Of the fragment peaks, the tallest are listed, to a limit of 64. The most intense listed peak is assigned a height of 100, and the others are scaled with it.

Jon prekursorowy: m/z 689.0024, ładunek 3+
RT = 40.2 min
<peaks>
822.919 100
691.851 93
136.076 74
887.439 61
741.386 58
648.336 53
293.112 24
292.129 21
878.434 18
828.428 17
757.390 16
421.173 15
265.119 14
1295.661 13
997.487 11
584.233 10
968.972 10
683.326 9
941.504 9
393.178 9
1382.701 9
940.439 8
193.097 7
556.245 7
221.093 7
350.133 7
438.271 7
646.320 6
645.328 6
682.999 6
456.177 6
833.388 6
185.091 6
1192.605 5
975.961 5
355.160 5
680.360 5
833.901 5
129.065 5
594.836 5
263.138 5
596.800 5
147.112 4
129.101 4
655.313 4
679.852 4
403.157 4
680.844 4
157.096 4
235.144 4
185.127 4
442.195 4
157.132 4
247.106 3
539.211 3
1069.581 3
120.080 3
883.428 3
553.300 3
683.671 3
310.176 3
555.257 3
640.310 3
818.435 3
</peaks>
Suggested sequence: AGYEYVSPEQLAGFDKYK - 99%
Modifications: none
Formula: C96H137N21O30
Theoretical neutral mass: 2063.9840 Da
Matched intensity: 90%
Order not fixed by the main ion series: P8-E9, G13-F14
Explained peaks:
y(1)	147.112
y(2)	310.176
y(3)	438.271
y(4)	553.300
y(6)	757.390
y(7)	828.428
y(8)	941.504
y(9)	1069.581
y(11)	1295.661
y(11)^2	648.336
y(12)	1382.701
y(12)^2	691.851
y(13)^2	741.386
y(14)^2	822.919
y(15)^2	887.439
y(16)^2	968.972
y(16)^3	646.320
y(17)^2	997.487
b(2)	129.065
b(3)	292.129
b(4)	421.173
b(5)	584.233
y(1)-H2O	129.101
y(15)-H2O^2	878.434
b(4)-H2O	403.157
a(4)	393.178
a(5)	556.245
precursor-H2O^3	682.999
precursor-NH3^3	683.326
int(SP-CO)	157.096
int(LA-CO)	157.132
int(SP)	185.091
int(LA)	185.127
int(GY-CO)	193.097
int(GY)	221.093
int(YV-CO)	235.144
int(YV)	263.138
int(YE-CO)	265.119
int(YE)	293.112
int(GYE)	350.133
int(PEQ)	355.160
int(SPEQ)	442.195
int(YEY)	456.177
immonium F	120.080
immonium Y	136.076

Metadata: Sample conditions: run type: standard. Acquired with HCD fragmentation. The sample consists of synthetic peptides.